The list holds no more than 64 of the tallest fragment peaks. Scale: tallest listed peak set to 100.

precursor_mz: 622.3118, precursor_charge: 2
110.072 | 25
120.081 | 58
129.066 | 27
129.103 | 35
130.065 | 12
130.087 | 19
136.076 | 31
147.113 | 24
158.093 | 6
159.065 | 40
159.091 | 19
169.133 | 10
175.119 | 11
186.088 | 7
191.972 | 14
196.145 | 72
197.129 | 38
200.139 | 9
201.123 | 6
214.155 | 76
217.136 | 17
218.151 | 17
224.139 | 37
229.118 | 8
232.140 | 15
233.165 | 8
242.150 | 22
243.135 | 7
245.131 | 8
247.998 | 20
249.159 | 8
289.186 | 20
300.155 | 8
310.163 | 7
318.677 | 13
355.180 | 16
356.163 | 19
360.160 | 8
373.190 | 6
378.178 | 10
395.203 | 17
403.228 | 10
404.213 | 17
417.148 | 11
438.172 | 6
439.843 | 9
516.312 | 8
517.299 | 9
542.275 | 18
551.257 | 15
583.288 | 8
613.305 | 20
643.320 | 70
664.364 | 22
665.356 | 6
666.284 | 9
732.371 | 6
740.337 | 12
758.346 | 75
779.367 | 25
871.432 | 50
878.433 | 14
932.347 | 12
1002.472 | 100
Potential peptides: {"QIMLDTFYGR": "secure, 99%"}
Mods: none
Calculated mass: 1242.6067 Da
Mass error: +1.9 ppm
Bonds covered: 8 of 9
What each peak is: imm(F) = 120.081, imm(Y) = 136.076, y1-NH3 = 158.093, y1 = 175.119, internal-LD-CO = 201.123, a2 = 214.155, internal-IM-CO = 217.136, b2-H2O = 224.139, internal-LD = 229.118, y2 = 232.140, b2 = 242.150, internal-IM = 245.131, b3-H2O = 355.180, b3-NH3 = 356.163, internal-MLD = 360.160, b3 = 373.190, y3-NH3 = 378.178, y3 = 395.203, y4 = 542.275, b5-H2O = 583.288, precursor-H2O²⁺ = 613.305, y5 = 643.320, y6-H2O = 740.337, y6 = 758.346, y7 = 871.432, y8 = 1002.472

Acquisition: enzyme=trypsin. Instrument = Q Exactive; fragmentation = HCD.